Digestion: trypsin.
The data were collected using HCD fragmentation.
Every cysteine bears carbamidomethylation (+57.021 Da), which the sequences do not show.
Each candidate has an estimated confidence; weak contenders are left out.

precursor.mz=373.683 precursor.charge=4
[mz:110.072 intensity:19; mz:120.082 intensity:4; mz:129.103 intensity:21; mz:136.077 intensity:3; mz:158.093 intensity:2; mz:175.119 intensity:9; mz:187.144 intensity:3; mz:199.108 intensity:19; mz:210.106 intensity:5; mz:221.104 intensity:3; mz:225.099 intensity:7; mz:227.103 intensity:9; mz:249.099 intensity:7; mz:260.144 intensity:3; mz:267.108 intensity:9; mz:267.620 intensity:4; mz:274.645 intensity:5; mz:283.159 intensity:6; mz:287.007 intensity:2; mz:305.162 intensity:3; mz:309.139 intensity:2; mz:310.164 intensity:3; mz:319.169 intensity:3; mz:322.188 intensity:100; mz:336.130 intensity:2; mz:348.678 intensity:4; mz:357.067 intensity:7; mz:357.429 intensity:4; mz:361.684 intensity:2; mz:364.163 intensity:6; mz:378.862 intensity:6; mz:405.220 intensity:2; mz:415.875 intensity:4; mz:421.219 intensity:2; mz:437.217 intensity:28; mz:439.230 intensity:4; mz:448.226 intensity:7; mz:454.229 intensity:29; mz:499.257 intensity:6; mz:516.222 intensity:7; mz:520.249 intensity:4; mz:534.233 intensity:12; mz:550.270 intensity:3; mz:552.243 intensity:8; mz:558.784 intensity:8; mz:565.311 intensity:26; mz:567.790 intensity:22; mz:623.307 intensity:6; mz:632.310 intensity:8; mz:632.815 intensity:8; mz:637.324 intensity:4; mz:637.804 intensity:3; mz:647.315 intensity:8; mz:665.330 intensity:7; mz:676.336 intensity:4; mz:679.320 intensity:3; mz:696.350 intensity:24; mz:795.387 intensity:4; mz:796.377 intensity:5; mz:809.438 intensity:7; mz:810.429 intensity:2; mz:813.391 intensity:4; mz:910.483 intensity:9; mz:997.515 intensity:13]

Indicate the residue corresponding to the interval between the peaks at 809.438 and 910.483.
Measured gap 101.045 versus residue mass 101.048: a match to threonine (T).

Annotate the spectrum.
175.12 [y1+] | 322.19 [y2+] | 437.22 [y3+] | 565.31 [y4+] | 283.16 [y4++] | 696.35 [y5+] | 348.68 [y5++] | 809.44 [y6+] | 405.22 [y6++] | 910.48 [y7+] | 997.52 [y8+] | 499.26 [y8++] | 567.79 [y9++] | 378.86 [y9+++] | 632.31 [y10++] | 454.23 [y11+++] | 158.09 [y1-NH3+] | 305.16 [y2-NH3+] | 210.11 [y3-H2O++] | 274.65 [y4-NH3++] | 679.32 [y5-NH3+] | 558.78 [y9-H2O++] | 623.31 [y10-H2O++] | 199.11 [int. PE-CO] | 225.10 [int. HS] | 227.10 [int. PE] | 249.10 [int. EH-H2O] | 260.14 [int. MK] | 267.11 [int. EH] | 364.16 [int. PEH] | 439.23 [int. HSTL] | 552.24 [int. PEHST] | 665.33 [int. PEHSTL] | 110.07 [imm(H)] | 120.08 [imm(F)] | 632.82 [y10++ isotope]

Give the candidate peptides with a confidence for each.
* MPEHSTLMKDFR - confident

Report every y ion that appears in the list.
y1, y2, y3, y4, y5, y6, y7, y8, y9, y10 and y11.

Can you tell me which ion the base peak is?
The peak at m/z 322.188 belongs to y2+, i.e. the last 2 residues (FR), charge 1+.

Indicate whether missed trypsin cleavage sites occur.
1 missed: after K9.

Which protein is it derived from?
Cyclin-dependent kinase 8 (CDK8, P49336), residues 273 to 284.